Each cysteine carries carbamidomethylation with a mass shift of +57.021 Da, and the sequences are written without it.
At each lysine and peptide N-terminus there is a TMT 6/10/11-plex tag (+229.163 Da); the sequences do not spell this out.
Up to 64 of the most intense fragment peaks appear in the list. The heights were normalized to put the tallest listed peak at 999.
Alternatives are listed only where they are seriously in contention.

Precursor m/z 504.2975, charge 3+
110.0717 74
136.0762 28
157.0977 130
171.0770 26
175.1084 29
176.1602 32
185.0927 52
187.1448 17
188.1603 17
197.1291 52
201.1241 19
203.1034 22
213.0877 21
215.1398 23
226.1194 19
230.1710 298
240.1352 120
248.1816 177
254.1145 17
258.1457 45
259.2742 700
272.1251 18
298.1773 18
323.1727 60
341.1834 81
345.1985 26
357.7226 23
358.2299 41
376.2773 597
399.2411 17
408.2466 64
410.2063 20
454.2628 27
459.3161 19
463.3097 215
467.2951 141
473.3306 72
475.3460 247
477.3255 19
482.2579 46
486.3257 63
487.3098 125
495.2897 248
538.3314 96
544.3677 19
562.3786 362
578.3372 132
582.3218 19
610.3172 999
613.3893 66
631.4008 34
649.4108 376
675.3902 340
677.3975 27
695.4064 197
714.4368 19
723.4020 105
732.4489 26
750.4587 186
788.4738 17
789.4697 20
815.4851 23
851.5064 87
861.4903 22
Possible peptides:
#1 AGHDIIPDSK (confidence 0.90)
Theoretical neutral mass: 1509.8557 Da
Precursor mass error: +9.9 ppm
Explained intensity: 47%
Backbone bonds with an ion: 8 of 9
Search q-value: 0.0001
Organism: Bacillus subtilis
Measured neutral mass: 1509.871 Da
Residues whose order the peaks leave open: A1-G2
Identified fragments:
110.07 → imm(H)
230.17 → whole tag
358.23 → b2
376.28 → y1
463.31 → y2
467.30 → a3
495.29 → b3
578.34 → y3
582.32 → a4
610.32 → b4
675.39 → y4
695.41 → a5
723.40 → b5
788.47 → y5

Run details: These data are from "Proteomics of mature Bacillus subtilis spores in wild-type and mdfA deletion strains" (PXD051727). This one is from Bacillus subtilis PY79. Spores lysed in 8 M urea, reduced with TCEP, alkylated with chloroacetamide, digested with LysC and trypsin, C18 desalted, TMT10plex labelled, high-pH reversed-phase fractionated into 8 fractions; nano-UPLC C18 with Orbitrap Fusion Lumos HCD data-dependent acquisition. Sample details: strain: PY79; material: mature spores; extract: high pH reversed-phase peptide fraction; fraction: 3. Digestion enzyme: trypsin.